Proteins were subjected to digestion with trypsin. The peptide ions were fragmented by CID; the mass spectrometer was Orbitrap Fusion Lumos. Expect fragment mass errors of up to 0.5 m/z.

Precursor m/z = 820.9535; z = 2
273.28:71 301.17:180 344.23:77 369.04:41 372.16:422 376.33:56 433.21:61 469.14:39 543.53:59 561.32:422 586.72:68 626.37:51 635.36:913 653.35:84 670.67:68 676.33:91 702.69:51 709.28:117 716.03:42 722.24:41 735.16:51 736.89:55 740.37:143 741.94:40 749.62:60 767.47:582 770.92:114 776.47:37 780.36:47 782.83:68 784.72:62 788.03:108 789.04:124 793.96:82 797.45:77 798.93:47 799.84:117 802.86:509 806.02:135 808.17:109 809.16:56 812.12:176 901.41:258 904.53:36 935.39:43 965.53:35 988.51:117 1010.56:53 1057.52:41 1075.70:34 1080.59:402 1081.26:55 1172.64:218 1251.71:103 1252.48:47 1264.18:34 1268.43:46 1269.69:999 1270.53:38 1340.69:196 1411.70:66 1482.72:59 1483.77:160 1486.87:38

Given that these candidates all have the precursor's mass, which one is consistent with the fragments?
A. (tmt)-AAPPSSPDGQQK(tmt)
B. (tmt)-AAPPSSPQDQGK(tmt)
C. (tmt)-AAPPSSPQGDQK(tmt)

Answer: B

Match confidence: secure
Fragment annotation: 376.33 is y1 +K(tmt), 433.21 is y2 +G, 561.32 is y3 +Q, 676.33 is y4 +D, 901.41 is y6 +PQ, 988.51 is y7 +S, 1172.64 is y9 +PS, 586.72 is y9^2+, 1269.69 is y10 +P, 1340.69 is y11 +A, 301.17 is b1 +(tmt)-A, 372.16 is b2 +A, 469.14 is b3 +P, 653.35 is b5 +PS, 740.37 is b6 +S, 965.53 is b8 +PQ, 1080.59 is b9 +D, 1057.52 is y8-H2O, 1251.71 is y10-H2O, 273.28 is a1, 344.23 is a2, 635.36 is b5-H2O or y10^2+, 812.12 is p-H2O^2+, 1270.53 is y10 M+1